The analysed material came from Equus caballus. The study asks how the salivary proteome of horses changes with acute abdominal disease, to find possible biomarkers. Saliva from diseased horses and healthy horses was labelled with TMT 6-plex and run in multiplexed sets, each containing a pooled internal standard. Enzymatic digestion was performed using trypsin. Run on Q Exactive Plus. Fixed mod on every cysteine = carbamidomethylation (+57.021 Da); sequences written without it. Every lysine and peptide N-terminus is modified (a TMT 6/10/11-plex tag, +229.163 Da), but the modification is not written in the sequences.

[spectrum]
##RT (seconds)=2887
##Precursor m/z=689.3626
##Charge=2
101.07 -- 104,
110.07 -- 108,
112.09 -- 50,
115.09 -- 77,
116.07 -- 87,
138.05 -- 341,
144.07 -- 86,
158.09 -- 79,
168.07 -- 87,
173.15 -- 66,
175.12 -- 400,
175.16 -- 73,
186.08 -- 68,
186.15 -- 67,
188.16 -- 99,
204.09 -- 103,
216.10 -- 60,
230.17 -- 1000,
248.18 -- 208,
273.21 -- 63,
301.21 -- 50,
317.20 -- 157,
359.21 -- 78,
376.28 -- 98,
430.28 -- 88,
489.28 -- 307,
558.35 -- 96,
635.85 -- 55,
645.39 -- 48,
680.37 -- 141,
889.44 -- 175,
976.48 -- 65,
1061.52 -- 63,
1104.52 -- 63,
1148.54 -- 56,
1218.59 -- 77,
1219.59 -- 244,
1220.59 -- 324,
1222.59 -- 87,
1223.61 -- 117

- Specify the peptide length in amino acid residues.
  Residue count: 10.

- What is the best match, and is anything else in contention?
  SLQSEDSQVR (prob. 99%)

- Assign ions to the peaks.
  175.12: y1 | 489.28: y4 | 1061.52: y9 | 317.20: b1 | 430.28: b2 | 558.35: b3 | 889.44: b6 | 976.48: b7 | 1104.52: b8 | 158.09: y1-NH3 | 101.07: immonium Q | 112.09: immonium R-NH3 | 230.17: whole tag

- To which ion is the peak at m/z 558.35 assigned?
  The ion at m/z 558.35 is b3, corresponding to the first 3 residues (SLQ), charge 1+.